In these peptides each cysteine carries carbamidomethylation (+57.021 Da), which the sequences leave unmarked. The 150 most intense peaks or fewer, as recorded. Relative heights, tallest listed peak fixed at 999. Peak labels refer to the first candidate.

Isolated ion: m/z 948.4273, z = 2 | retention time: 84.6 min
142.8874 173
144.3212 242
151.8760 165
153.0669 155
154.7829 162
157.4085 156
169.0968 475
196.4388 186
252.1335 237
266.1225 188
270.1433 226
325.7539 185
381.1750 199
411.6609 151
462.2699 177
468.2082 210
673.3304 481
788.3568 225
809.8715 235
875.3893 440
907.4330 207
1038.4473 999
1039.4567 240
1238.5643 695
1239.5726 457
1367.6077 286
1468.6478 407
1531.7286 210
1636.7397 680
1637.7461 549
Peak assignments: 673.33 [y5] | 788.36 [y6 +D] | 875.39 [y7 +S] | 1038.45 [y8 +Y] | 1238.56 [y10 +SI] | 1367.61 [y11 +E] | 1468.65 [y12 +T] | 1636.74 [y14 +PA] | 809.87 [y14-H2O^2+] | 169.10 [int. PA] | 252.13 [int. PAT-H2O] | 270.14 [int. PAT] | 1039.46 [y8 13C] | 1239.57 [y10 13C] | 1637.75 [y14 13C]
Candidates, best first:
1) VCPATESIYSDSFYTR (prob. 99%)
Modified residues: only the fixed ones | Elemental formula: C83H122N20O29S | Mass error: -0.4 ppm | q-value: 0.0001 | Organism: Sparus aurata

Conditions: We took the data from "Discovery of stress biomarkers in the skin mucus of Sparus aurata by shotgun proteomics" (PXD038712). Species of origin: Sparus aurata. Sample conditions: material: skin mucus; treatment: hypoxia. Cleavage enzyme: trypsin. Instrument of acquisition: Q Exactive.